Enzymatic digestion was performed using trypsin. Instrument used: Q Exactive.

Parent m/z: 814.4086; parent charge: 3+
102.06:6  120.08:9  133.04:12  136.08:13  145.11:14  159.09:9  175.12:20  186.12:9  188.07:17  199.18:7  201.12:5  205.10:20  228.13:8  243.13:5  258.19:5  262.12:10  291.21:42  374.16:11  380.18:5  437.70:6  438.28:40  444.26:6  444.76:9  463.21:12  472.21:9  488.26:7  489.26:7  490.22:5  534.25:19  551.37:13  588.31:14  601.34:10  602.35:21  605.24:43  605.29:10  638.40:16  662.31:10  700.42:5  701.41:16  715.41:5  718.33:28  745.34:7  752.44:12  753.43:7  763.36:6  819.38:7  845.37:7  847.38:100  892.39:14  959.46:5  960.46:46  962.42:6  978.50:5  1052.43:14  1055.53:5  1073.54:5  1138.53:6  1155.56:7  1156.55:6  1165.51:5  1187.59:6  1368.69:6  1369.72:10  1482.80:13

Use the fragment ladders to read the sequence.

Converting the precursor at m/z 814.4086 (3+) to neutral mass gives 2440.204 Da.

y ladder from the C-terminus, baseline water + proton = 19.018:
y1 291.21: +272.19 = K(+144.10)
y2 438.28: +147.07 = F
y3 551.37: +113.09 = L/I
y4 638.40: +87.03 = S
y5 752.44: +114.04 = N
y 1155.56: +403.12 = a stretch of undetermined residues
Subtracting the last y ion from MH+: 1285.65 = a stretch of undetermined residues

b ladder (N-terminus first), start = proton (1.007):
b 490.22: +489.21 = a stretch of undetermined residues
b 605.24: +115.02 = D
b 718.33: +113.09 = L/I
b 847.38: +129.05 = E
b 960.46: +113.08 = L/I
b 1073.54: +113.08 = L/I
b 1187.59: +114.05 = N

Given the precursor mass, the b ion at 1187.59 and the y ion at 1155.56 break bonds that are 99.07 apart: V

Sequence with mass gaps: (489.21 Da)DLELLNV(403.12 Da)NSLFK[iTRAQ4plex]. Read L as L or I.

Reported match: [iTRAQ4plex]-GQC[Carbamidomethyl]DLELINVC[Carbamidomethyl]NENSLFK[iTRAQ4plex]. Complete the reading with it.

489.21: [iTRAQ4plex]-GQC[Carbamidomethyl], 489.213 by calculation
403.12: C[Carbamidomethyl]NE, 403.116 by calculation
Total: 2440.197 Da calculated, 2440.204 Da from the precursor.

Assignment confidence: 99%
Fragment annotation:
imm(E)	102.06
imm(F)	120.08
imm(C(cam))	133.04
intact tag	145.11
internal-SL	201.12
internal-IN	228.13
internal-LE	243.13
y1	291.21
y2	438.28
b3-H2O	472.21
y7-H2O^2+	489.26
b3	490.22
y3	551.37
b4	605.24
y4	638.40
b5	718.33
y5	752.44
a6	819.38
b6	847.38
b7	960.46
y7-NH3	978.50
b8-H2O	1055.53
b8	1073.54
y8-NH3	1138.53
y8	1155.56
b9	1187.59